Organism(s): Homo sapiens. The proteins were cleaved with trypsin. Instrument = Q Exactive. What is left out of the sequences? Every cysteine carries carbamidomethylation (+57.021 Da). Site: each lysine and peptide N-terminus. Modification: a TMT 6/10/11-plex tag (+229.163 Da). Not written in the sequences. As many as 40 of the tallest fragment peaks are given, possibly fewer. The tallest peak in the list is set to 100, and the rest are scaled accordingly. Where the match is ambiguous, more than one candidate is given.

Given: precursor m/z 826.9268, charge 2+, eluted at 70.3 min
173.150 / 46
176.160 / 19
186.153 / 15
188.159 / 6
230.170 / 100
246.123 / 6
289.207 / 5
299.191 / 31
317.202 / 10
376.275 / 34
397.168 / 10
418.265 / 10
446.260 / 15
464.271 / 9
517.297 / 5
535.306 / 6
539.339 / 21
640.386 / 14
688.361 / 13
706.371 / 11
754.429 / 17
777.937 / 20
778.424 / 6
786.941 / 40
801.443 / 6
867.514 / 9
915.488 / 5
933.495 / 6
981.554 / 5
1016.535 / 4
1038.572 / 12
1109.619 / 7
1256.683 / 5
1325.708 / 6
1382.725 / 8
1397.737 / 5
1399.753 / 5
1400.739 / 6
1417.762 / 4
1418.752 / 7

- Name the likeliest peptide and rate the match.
  S[Phospho]FAGNLNTYK (99%)

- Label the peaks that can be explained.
  230.170,intact tag
376.275,y1
539.339,y2
777.937,precursor-H3PO4^2
754.429,y4
446.260,b2-H3PO4
640.386,y3
688.361,b5-H3PO4
1038.572,y7
397.168,b1
867.514,y5
1109.619,y8
801.443,b6-H3PO4
915.488,b7-H3PO4
981.554,y6
517.297,b3-H3PO4
1256.683,y9
1016.535,b8-H3PO4